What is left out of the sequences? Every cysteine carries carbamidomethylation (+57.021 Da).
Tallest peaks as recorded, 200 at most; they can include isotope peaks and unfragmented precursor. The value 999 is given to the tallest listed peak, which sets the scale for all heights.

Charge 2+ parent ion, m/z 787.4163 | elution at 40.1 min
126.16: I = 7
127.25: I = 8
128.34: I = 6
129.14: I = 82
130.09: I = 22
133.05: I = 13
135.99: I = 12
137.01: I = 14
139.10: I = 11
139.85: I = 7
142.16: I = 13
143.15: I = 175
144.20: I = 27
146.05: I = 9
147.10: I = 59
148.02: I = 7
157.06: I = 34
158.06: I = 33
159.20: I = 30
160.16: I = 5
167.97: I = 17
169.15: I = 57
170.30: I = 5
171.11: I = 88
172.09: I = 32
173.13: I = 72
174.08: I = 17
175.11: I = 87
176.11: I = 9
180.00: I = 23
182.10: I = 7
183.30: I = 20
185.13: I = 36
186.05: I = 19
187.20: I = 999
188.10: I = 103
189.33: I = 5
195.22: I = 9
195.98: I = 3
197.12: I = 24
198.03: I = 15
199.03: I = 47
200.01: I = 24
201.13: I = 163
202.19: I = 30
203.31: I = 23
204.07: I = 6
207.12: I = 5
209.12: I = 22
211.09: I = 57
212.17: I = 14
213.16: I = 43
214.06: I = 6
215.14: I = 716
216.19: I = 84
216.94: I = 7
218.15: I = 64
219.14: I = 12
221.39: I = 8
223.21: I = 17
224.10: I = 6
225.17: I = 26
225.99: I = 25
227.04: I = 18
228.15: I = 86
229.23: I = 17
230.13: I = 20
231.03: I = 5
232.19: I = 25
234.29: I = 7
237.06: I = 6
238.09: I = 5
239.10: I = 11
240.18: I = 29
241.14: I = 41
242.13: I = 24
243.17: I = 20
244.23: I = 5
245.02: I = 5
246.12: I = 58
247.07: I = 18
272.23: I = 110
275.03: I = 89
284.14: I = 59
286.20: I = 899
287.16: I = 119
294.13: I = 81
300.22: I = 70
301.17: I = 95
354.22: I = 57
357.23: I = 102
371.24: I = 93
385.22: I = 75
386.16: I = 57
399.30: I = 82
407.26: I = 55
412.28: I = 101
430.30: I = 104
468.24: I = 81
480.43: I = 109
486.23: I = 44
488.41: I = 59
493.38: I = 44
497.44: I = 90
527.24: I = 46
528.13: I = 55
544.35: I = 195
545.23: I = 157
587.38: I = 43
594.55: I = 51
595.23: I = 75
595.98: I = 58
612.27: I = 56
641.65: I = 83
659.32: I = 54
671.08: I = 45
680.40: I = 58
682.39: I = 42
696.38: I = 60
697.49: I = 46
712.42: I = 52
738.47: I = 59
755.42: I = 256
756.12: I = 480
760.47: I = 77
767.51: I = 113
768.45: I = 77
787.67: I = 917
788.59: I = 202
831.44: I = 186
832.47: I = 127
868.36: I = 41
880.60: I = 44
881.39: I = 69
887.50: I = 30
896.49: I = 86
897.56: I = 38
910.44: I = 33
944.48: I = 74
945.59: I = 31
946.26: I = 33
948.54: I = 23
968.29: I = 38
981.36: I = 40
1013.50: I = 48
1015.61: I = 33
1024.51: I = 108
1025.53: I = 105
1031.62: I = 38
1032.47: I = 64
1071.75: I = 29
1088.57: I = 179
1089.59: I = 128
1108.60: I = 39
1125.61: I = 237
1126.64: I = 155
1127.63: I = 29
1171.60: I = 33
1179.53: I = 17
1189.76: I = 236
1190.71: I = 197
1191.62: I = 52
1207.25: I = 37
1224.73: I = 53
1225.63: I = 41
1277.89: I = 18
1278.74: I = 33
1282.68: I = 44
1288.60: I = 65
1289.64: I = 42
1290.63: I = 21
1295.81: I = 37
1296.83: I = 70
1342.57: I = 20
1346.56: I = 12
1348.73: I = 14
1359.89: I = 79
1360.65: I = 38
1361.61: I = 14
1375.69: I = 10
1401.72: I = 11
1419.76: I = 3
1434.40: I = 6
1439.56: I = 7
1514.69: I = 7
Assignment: TIAVTGSIATDHLM[Oxidation]K, 0.99
Modifications: oxidation on M14
Chemical formula: C67H116N18O23S
Theoretical neutral mass: 1572.8181 Da
Error: -0.1 ppm
Explained intensity: 37%
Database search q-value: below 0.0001
Protein's organism: Mycolicibacterium smegmatis
Measured neutral mass: 1572.818 Da
Order not shown by the fragments: T1-I2
Explained peaks: y1-H2O = 129.14, y1 = 147.10, a2 = 187.20, b2-H2O = 197.12, b2 = 215.14, b3 = 286.20, y2 = 294.13, a4 = 357.23, b4 = 385.22, y3 = 407.26, b5-H2O = 468.24, b5 = 486.23, y4 = 544.35, y5 = 659.32, y13^2+ = 680.40, y6 = 760.47, y7 = 831.44, y7 iso1 = 832.47, y8 = 944.48, y8 iso1 = 945.59, y9 = 1031.62, y10 = 1088.57, y10 iso1 = 1089.59, y11-H2O = 1171.60, y11 = 1189.76, y11 iso1 = 1190.71, y12 = 1288.60, y12 iso1 = 1289.64

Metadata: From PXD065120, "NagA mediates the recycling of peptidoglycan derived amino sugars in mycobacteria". Origin (species): Mycolicibacterium smegmatis. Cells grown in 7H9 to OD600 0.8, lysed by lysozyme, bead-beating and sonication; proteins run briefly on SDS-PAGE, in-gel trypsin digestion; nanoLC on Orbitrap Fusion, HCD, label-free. Sample conditions: material: whole cells; medium: Middlebrook 7H9; time: mid-exponential phase (OD600 0.8); genotype: nagA deletion mutant. The peptides come from proteins digested with trypsin. Mass spectrometer used: Orbitrap Fusion. Fragment tolerance: 0.5 m/z.